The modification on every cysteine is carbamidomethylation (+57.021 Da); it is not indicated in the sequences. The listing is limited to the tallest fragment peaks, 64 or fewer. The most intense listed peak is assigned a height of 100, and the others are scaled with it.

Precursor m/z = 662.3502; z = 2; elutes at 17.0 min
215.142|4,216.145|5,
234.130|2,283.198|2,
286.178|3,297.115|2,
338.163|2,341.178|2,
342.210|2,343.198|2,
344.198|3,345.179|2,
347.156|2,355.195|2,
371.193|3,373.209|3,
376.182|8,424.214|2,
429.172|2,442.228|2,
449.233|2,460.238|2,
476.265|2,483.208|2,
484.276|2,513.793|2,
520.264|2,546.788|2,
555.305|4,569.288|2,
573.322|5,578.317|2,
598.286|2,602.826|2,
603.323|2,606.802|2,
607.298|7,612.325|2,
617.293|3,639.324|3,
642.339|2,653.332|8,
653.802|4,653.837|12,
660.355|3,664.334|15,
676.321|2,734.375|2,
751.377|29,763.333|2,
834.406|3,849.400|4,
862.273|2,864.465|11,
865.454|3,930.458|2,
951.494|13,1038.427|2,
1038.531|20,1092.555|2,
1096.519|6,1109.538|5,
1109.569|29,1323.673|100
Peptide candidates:
* TLASSLSSTLESK (confidence 99%)
Modified residues: none
Molecular formula: C55H98N14O23
Monoisotopic mass: 1322.6929 Da
Mass error: -5.3 ppm
Explained intensity: 40%
Backbone bonds with an ion: 7 of 12
Measured neutral mass: 1322.686 Da
Peak labels:
215.142|4 <b2>,216.145|5 <?>,
234.130|2 <?>,283.198|2 <?>,
286.178|3 <b3>,297.115|2 <?>,
338.163|2 <?>,341.178|2 <?>,
342.210|2 <?>,343.198|2 <?>,
344.198|3 <?>,345.179|2 <y3-H2O>,
347.156|2 <?>,355.195|2 <b4-H2O>,
371.193|3 <?>,373.209|3 <b4>,
376.182|8 <?>,424.214|2 <?>,
429.172|2 <?>,442.228|2 <b5-H2O>,
449.233|2 <?>,460.238|2 <b5>,
476.265|2 <y4>,483.208|2 <?>,
484.276|2 <?>,513.793|2 <?>,
520.264|2 <?>,546.788|2 <?>,
555.305|4 <b6-H2O>,569.288|2 <?>,
573.322|5 <b6>,578.317|2 <?>,
598.286|2 <?>,602.826|2 <y12-H2O^2>,
603.323|2 <y12-NH3^2>,606.802|2 <?>,
607.298|7 <?>,612.325|2 <?>,
617.293|3 <?>,639.324|3 <?>,
642.339|2 <b7-H2O>,653.332|8 <?>,
653.802|4 <?>,653.837|12 <prec-NH3^2>,
660.355|3 <b7>,664.334|15 <?>,
676.321|2 <?>,734.375|2 <?>,
751.377|29 <y7>,763.333|2 <?>,
834.406|3 <?>,849.400|4 <?>,
862.273|2 <?>,864.465|11 <y8>,
865.454|3 <?>,930.458|2 <?>,
951.494|13 <y9>,1038.427|2 <?>,
1038.531|20 <y10>,1092.555|2 <y11-NH3>,
1096.519|6 <?>,1109.538|5 <?>,
1109.569|29 <y11>,1323.673|100 <?>

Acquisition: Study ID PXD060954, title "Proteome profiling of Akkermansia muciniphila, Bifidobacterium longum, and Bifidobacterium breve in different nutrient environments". The sample originates from Akkermansia muciniphila ATCC BAA-835. Experimental condition: strain: ATCC BAA-835; treatment: monoculture; medium: BHI base medium; material: cell pellet; time: 24 h. Enzyme: trypsin. Spectra were acquired on timsTOF Pro.